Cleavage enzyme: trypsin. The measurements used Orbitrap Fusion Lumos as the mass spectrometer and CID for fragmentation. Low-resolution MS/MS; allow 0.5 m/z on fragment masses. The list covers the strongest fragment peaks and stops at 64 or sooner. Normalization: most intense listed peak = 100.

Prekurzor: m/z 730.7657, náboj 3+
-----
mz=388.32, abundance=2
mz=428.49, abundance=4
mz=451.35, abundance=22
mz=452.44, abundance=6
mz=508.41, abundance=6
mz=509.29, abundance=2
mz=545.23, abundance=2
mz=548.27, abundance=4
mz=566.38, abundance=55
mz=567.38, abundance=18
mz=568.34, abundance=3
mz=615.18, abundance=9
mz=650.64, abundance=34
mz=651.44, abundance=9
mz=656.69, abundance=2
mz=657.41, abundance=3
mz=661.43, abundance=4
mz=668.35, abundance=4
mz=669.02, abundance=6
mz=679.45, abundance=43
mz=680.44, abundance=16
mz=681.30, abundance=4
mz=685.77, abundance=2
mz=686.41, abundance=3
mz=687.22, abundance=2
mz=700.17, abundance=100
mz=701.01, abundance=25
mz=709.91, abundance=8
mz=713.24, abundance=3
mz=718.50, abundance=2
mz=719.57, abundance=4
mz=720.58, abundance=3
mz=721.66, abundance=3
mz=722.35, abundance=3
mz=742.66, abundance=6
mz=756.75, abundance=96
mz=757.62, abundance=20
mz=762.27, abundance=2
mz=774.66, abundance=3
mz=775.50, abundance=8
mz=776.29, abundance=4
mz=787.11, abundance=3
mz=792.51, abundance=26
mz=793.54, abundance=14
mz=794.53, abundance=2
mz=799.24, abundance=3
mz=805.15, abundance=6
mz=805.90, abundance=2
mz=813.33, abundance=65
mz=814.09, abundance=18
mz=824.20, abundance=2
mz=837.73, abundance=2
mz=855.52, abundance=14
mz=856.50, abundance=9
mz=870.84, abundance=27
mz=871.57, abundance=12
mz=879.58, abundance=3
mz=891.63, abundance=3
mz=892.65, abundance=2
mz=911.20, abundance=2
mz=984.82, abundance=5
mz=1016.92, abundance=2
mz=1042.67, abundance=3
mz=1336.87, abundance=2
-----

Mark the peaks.
y1 (451.35); y1 isotope (452.44); y2 (566.38); y2 isotope (567.38); b9^2+ (615.18); b10^2+ (650.64); y3-H2O (661.43); y9^2+ (668.35); y3 (679.45); y3 isotope (680.44); b11^2+ (700.17); b12^2+ (756.75); y4-NH3 (775.50); y4 (792.51); y4 isotope (793.54); b13^2+ (813.33); b6 (855.52); b6 isotope (856.50); b14^2+ (870.84); y5 (891.63); y5 isotope (892.65)

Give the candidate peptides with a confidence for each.
1. [TMTpro]-LHGSGVPFEAVILDK[TMTpro] - 99%

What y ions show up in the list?
y1, y2, y3, y4, y5 and y9.

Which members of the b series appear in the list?
b6, b9, b10, b11, b12, b13 and b14.